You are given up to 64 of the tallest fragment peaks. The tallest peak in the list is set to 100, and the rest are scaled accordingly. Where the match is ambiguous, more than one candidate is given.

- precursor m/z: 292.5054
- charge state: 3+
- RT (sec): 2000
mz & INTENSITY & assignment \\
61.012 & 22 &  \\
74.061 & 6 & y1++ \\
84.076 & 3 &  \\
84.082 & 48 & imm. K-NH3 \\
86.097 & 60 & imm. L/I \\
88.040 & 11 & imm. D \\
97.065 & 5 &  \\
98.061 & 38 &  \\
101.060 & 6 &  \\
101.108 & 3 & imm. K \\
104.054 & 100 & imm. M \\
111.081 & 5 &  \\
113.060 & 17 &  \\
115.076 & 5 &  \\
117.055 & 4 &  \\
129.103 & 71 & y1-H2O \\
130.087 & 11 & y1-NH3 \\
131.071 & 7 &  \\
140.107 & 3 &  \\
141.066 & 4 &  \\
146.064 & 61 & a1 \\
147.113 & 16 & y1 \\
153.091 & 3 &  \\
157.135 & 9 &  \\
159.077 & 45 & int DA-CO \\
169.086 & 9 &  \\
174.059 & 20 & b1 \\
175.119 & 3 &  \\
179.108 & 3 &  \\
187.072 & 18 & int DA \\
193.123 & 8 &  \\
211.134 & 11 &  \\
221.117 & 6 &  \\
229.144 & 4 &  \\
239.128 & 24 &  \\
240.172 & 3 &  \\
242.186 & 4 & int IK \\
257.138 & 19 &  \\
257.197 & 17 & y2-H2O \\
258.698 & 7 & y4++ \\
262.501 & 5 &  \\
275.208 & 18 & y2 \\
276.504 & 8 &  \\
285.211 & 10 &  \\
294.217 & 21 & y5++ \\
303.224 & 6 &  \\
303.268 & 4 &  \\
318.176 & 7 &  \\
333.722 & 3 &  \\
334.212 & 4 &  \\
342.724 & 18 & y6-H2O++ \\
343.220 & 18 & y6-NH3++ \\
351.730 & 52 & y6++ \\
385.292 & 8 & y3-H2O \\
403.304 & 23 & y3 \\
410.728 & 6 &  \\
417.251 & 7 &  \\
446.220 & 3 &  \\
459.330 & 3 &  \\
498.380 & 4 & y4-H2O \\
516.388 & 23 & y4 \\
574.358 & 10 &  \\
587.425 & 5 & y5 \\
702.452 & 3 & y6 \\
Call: [Acetyl]-MDAIKKK
Confidence: 0.99
PTMs: acetylation on the N-terminus
Backbone bonds with an ion: 6 of 6
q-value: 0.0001
Precursor neutral mass: 874.494 Da
Order not shown by the fragments: none

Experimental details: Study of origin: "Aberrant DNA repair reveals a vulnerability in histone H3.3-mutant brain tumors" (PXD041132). The sample derives from Homo sapiens. Sample conditions: strain: U2OS; material: cells (histone gel bands from total extract). Protein digestion was performed with trypsin. Instrument: Q Exactive HF, HCD.